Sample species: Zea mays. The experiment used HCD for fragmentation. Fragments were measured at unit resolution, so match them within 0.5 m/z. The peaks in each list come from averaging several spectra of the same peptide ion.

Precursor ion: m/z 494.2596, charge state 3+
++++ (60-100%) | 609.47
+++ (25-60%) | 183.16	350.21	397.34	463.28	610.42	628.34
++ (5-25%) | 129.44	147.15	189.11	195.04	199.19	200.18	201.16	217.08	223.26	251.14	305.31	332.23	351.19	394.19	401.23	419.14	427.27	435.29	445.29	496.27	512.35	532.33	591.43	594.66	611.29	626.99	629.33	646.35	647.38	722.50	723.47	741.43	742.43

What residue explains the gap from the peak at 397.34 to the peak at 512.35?
It works out to 115.01, which fits aspartate (D) (residue mass 115.03).

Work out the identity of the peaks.
| m/z | ion |
|---|---|
| 609.47 | y5 |
| 628.34 | b6-H2O |
| 610.42 | y5 M+1 |
| 397.34 | y3 |
| 741.43 | b7-H2O |
| 305.31 | y5²⁺ |
| 427.27 | b4-NH3 |
| 629.33 | b6-H2O M+1 |
| 646.35 | b6 |
| 591.43 | y5-H2O |
| 200.18 | a2 |
| 722.50 | y6 |
| 512.35 | y4 |
| 742.43 | b7-H2O M+1 |
| 199.19 | y3²⁺ |
| 147.15 | y1 |
| 647.38 | b6 M+1 |
| 723.47 | y6 M+1 |

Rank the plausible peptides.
{"QVDTSDLLPDHIK": "almost certain"}